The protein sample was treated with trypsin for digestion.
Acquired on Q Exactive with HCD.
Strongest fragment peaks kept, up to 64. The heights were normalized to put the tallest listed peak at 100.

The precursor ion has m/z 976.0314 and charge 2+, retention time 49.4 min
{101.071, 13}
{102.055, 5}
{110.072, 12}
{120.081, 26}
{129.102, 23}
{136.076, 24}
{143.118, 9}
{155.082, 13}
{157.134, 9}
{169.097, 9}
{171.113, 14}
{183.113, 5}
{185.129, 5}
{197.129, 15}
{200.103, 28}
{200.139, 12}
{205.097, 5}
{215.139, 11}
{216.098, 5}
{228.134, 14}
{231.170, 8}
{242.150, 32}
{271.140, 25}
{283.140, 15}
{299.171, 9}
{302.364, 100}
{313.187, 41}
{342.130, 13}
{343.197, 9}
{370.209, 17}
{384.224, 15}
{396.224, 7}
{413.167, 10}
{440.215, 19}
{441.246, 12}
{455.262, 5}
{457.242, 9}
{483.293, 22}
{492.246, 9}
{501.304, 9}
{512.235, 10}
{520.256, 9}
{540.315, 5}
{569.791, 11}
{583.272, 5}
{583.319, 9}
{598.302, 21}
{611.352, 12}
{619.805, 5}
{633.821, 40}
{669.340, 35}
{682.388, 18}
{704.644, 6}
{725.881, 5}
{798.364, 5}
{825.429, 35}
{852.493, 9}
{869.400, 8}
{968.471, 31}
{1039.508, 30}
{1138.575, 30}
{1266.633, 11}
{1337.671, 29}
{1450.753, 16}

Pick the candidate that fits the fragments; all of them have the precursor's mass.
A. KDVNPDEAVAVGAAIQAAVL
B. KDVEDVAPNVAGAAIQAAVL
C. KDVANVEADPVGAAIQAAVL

The answer is KDVNPDEAVAVGAAIQAAVL, option A. Matched b and y ions: 19 for A, 14 for B and 15 for C.

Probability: 99%
Peaks accounted for: 101.071 is imm(Q), 102.055 is imm(E), 200.103 is internal GAA, 228.134 is internal AVG, 231.170 is y2, 242.150 is internal AVA, 271.140 is internal QAA, 299.171 is internal AVGA, 313.187 is internal AIQ, 342.130 is internal PDE, 343.197 is b3, 370.209 is internal QAAV, 384.224 is internal AAIQ, 413.167 is internal PDEA, 440.215 is b4-17, 457.242 is b4, 501.304 is y5, 512.235 is internal PDEAV, 520.256 is b10^2+, 569.791 is b11^2+, 583.272 is internal PDEAVA, 598.302 is b12^2+, 633.821 is b13^2+, 669.340 is b14^2+, 725.881 is b15^2+, 798.364 is b7, 825.429 is b17^2+, 869.400 is b8, 968.471 is b9, 1039.508 is b10, 1138.575 is b11, 1266.633 is b13, 1337.671 is b14, 1450.753 is b15